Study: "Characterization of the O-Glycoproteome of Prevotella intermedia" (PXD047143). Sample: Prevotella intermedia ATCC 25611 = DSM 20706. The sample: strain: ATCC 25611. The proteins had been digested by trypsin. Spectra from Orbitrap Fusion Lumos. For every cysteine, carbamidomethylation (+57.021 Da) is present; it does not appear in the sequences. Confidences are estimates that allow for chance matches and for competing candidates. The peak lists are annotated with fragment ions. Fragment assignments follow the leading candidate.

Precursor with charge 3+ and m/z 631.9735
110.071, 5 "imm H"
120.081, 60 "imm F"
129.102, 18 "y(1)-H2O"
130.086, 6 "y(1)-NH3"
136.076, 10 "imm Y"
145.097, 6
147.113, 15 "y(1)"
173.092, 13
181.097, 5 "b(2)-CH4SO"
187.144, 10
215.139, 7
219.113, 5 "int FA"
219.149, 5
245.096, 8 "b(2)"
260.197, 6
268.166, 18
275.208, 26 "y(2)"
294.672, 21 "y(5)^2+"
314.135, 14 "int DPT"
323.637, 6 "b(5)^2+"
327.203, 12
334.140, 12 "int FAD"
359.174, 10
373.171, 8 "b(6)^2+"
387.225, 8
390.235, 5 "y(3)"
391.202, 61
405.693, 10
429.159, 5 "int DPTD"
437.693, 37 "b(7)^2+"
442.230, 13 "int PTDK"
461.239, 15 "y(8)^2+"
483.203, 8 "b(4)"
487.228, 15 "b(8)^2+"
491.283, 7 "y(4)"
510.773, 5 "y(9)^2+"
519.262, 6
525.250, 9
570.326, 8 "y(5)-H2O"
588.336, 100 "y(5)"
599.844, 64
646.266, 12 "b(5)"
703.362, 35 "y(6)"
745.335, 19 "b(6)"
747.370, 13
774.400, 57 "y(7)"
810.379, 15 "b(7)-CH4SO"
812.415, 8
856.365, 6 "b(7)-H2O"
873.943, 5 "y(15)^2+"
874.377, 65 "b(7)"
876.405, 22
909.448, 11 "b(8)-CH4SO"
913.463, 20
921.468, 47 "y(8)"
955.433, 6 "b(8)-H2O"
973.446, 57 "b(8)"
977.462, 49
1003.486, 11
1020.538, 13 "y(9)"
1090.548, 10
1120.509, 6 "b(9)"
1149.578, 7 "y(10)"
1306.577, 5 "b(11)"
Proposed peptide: M(+15.99)PTHYVEVFADPTDKK
ID confidence: 0.99
Close rivals: nothing close
Mods: oxidation on M1; Theoretical neutral mass: 1892.8979 Da; Precursor mass error: +0.4 ppm; Share of listed intensity explained: 68%; Backbone bonds with an ion: 14 of 15; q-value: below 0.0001; Stretches of unproven order: T3-H4
Probable second peptide in the scan: ATITEDLQPM(+15.99)K (2+, m/z 631.82): b(2) 173.092, b(4) 387.225, y(3) 391.202, y(4) 519.262, y(6) 747.370, y(8) 977.462, y(9) 1090.548